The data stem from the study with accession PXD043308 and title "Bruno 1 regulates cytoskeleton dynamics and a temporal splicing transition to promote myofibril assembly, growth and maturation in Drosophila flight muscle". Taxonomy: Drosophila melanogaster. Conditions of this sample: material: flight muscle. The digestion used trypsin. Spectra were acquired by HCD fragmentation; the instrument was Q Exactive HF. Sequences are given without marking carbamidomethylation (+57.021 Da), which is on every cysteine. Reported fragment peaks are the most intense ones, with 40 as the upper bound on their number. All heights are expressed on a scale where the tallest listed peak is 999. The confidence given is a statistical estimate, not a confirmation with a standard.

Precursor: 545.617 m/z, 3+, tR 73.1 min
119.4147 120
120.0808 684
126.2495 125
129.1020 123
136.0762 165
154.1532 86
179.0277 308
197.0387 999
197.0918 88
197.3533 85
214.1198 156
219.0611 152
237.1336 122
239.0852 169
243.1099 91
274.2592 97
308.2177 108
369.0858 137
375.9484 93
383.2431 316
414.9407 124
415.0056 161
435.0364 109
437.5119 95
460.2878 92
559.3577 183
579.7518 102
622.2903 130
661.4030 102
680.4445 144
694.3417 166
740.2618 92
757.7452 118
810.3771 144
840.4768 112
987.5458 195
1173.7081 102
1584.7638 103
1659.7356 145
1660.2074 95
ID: VNFSEAFCALIHVK, highly likely
Modifications: only the fixed ones | Theoretical neutral mass: 1633.8286 Da | From protein: V-type proton ATPase subunit C (Vha44, Q9V7N5) | Position in protein: 734-747 | Organism: Drosophila melanogaster | Measured neutral mass: 1633.829 Da | Order not fixed by the main ion series: V1-N2, F3-A6, A9-I11, H12-K14
Annotated peaks: 120.0808 -> Imm-F; 129.1020 -> y1-18; 197.0918 -> b2-17; 214.1198 -> b2; 383.2431 -> y3; 680.4445 -> y6; 840.4768 -> y7; 987.5458 -> y8